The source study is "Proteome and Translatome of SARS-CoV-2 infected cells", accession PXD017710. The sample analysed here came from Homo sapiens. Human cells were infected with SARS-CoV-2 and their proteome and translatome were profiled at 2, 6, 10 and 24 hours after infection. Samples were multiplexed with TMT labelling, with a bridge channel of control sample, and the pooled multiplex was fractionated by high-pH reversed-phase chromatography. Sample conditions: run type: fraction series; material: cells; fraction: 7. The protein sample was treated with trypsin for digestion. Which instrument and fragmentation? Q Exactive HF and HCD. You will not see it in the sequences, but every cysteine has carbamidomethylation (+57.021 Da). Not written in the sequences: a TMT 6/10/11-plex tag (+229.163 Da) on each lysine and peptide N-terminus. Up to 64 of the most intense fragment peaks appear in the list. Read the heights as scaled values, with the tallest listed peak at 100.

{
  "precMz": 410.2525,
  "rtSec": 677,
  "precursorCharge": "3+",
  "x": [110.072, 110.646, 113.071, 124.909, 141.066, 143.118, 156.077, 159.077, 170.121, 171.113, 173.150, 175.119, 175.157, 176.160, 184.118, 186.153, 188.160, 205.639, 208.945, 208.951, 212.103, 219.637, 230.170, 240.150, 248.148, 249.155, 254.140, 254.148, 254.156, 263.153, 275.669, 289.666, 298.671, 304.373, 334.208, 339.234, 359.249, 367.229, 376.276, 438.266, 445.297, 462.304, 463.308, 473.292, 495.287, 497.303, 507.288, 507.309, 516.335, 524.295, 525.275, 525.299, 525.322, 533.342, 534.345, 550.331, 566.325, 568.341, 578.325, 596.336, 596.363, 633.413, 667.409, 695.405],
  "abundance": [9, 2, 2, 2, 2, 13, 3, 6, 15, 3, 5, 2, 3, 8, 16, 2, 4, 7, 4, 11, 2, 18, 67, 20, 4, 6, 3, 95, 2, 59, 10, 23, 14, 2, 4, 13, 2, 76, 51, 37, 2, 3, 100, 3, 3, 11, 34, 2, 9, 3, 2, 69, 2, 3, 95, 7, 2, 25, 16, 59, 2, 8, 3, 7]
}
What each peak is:
- 110.072: imm. H
- 141.066: int. AS-H2O
- 143.118: int. AV-CO
- 159.077: int. AS
- 171.113: int. AV
- 184.118: b(1)(2+)
- 219.637: b(2)(2+)
- 230.170: intact tag
- 254.148: b(3)-H2O(2+)
- 263.153: b(3)(2+)
- 289.666: b(4)-H2O(2+)
- 298.671: b(4)(2+)
- 339.234: a(1)
- 359.249: y(1)-NH3
- 367.229: b(1)
- 376.276: y(1)
- 438.266: b(2)
- 445.297: y(2)-H2O
- 463.308: y(2)
- 497.303: a(3)
- 507.288: b(3)-H2O
- 516.335: y(3)-H2O
- 525.299: b(3)
- 534.345: y(3)
- 568.341: a(4)
- 578.325: b(4)-H2O
- 596.336: b(4)
- 633.413: y(4)
- 667.409: a(5)
- 695.405: b(5)
Putative IDs:
1) HASAVASK	0.99
Mods: only the fixed ones; Theoretical neutral mass: 1227.7341 Da; Bonds covered: 7 of 7; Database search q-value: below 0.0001; From protein: FMR1-interacting protein NUFIP2 (NUFIP2, Q7Z417); Location: 323-330; Protein's organism: Homo sapiens; Observed mass: 1227.736 Da; Stretches of unproven order: none